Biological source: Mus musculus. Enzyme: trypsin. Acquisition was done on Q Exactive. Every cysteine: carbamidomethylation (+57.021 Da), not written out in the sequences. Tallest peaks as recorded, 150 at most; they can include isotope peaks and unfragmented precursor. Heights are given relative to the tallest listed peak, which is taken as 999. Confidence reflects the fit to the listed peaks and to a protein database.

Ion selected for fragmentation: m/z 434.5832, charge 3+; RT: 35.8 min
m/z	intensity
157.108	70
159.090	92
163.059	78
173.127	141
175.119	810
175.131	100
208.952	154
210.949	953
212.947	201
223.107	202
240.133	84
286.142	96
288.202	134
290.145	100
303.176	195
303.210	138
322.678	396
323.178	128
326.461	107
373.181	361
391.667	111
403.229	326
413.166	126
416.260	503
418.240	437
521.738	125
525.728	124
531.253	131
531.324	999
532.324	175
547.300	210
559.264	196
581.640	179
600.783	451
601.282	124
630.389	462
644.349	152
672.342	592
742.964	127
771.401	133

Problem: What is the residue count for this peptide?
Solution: 10 residues in total.

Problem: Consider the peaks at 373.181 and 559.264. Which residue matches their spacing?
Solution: Spacing 186.083 -> tryptophan (W), residue mass 186.079.

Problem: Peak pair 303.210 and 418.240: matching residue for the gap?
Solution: The difference is 115.030, which corresponds to aspartate (D), residue mass 115.027.

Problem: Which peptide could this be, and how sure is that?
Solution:
#1 TDRWLVIDRK 99%

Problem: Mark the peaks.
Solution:
  531.324 y4
  672.342 b5
  630.389 y5
  418.240 y3
  373.181 b3
  559.264 b4
  532.324 y4 13C
  644.349 a5
  303.210 y2
  771.401 b6
  159.090 immonium W

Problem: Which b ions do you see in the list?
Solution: b3, b4, b5 and b6.

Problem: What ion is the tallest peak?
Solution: Ion: y4. m/z: 531.324. Corresponds to the last 4 residues (IDRK), charge 1+.

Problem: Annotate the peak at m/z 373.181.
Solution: m/z 373.181: b3, the first 3 residues (TDR), charge 1+.